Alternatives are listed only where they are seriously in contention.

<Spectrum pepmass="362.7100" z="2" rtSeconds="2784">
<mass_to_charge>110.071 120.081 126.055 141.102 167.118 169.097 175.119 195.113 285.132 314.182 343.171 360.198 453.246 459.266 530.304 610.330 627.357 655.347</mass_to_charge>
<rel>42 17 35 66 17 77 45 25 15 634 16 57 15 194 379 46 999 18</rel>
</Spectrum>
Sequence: PPAVNAR
Reliability: 0.99
PTMs: none | Molecular formula: C31H53N11O9 | Theoretical neutral mass: 723.4028 Da | Mass error: +3.7 ppm | Share of listed intensity explained: 95% | Cleavages seen: 5 of 6 | Observed mass: 723.405 Da
Peak annotations: {"y1": 175.119, "y3": 360.198, "y4": 459.266, "y5": 530.304, "y6": 627.357, "y6++": 314.182, "b2": 195.113, "y3-NH3": 343.171, "y6-NH3": 610.330, "a2": 167.118, "internal PA-CO": 141.102, "internal PA": 169.097, "internal PAVNA": 453.246}

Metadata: Species sampled: Homo sapiens. Fragmentation = HCD.